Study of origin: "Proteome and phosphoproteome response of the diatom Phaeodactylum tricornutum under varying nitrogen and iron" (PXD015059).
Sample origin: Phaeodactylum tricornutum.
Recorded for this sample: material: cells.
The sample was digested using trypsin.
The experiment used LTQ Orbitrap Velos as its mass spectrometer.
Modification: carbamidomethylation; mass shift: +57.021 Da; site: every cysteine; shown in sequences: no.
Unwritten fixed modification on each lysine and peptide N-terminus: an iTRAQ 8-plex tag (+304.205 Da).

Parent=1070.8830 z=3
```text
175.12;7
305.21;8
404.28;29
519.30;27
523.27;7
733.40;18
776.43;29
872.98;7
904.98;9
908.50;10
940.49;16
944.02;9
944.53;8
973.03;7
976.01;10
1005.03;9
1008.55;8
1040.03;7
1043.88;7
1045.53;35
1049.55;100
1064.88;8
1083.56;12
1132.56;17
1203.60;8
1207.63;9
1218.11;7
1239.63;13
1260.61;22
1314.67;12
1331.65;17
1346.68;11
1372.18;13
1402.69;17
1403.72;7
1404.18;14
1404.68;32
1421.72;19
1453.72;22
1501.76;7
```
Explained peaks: 175.12 -> y1, 776.43 -> y8, 1045.53 -> y11, 523.27 -> y11(2+), 1132.56 -> y12, 1203.60 -> y13, 1260.61 -> y14, 1331.65 -> y15, 1402.69 -> y16, 1501.76 -> y17, 1239.63 -> y26(2+), 1346.68 -> y28(2+), 1404.18 -> y29(2+), 404.28 -> b1, 519.30 -> b2, 733.40 -> b4, 904.98 -> b14(2+), 940.49 -> b15(2+), 976.01 -> b16(2+), 1040.03 -> b18(2+), 1083.56 -> b19(2+), 1218.11 -> b22(2+), 1207.63 -> y26-CH4SO(2+), 1314.67 -> y28-CH4SO(2+), 1372.18 -> y29-CH4SO(2+), 1049.55 -> parent-CH4SO(3+), 1064.88 -> parent-H2O(3+), 1404.68 -> y29(2+)+i
First choice: VDVDTGRPLFAM(ox)SVAAGASPGDLASGVSSR
Confidence: 90%
Modified residues: oxidation on M12
Formula: C129[13C]7H224N39[15N]O47S
Matched intensity: 81%
Cleavages seen: 12 of 29
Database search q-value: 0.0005
Source protein: Uncharacterized protein (PHATR_46710, B5Y3J4)
Measured neutral mass: 3209.627 Da